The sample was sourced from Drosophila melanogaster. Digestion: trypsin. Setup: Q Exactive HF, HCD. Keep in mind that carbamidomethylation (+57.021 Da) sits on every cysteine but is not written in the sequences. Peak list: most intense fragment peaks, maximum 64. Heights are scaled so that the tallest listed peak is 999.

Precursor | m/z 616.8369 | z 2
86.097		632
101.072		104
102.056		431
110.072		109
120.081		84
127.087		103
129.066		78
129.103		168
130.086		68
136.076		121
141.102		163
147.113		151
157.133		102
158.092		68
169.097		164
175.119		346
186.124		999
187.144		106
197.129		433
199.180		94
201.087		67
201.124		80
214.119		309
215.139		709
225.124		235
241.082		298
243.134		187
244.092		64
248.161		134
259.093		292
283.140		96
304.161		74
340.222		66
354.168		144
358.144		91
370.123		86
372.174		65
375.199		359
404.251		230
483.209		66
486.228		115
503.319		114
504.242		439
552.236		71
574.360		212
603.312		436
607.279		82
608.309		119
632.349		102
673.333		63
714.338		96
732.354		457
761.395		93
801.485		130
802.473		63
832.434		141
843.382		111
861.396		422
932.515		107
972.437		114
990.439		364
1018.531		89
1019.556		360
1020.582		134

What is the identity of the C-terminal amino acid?
It is lysine (K).

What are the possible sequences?
NVSMNIAVGVTK [0.99]

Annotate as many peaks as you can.
imm L/I at 86.097, y1-H2O at 129.103, y1-NH3 at 130.086, y1 at 147.113, a2 at 186.124, b2 at 214.119, y2 at 248.161, b3-H2O at 283.140, y4 at 404.251, y5 at 503.319, y6 at 574.360, y8 at 801.485, y10 at 1019.556

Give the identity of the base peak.
m/z 186.124 represents a2, namely the first 2 residues (NV), charge 1+, minus CO.

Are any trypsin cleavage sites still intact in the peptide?
Missed sites: 0.